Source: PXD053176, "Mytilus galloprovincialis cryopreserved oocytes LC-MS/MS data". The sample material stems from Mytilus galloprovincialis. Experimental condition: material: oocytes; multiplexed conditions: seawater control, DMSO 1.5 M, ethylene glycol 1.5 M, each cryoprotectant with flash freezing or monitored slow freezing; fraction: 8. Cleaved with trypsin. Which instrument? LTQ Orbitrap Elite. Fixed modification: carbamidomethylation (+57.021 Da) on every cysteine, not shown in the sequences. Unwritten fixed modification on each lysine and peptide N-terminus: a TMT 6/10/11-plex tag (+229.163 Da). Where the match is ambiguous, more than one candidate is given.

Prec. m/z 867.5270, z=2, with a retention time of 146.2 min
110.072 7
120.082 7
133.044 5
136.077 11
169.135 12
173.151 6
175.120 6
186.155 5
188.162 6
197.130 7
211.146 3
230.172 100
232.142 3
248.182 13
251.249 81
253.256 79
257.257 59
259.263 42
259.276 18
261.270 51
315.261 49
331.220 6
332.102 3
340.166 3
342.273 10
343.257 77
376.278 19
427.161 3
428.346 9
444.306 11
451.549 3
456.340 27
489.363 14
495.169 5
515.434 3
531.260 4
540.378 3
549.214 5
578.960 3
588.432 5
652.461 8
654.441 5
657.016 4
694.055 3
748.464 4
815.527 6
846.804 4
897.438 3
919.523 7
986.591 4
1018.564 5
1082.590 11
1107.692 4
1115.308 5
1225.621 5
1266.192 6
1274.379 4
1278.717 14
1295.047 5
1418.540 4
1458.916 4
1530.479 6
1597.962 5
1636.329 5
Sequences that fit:
1. LLPVYGNCVLK | secure, 99%
Modified residues: only the fixed ones | Intensity explained: 42% | Cleavages seen: 8 of 10 | Protein match: Protein transport protein SEC24 (MGAL_10B011576, A0A8B6CK18) | Location: 968-978 | Species: Mytilus galloprovincialis | Neutral mass: 1733.039 Da | Residues the ladder does not order: P3-V4, G6-N7
Labelled peaks:
y1	376.28
y2	489.36
y3	588.43
y4	748.46
y6	919.52
y7	1082.59
y9	1278.72
b1	343.26
b2	456.34
b4	652.46
b5	815.53
b7	986.59
a1	315.26
a2	428.35
internal-GNC	332.10
internal-YGNC	495.17
internal-PVYGN	531.26
immonium C(cam)	133.04
immonium Y	136.08
whole tag	230.17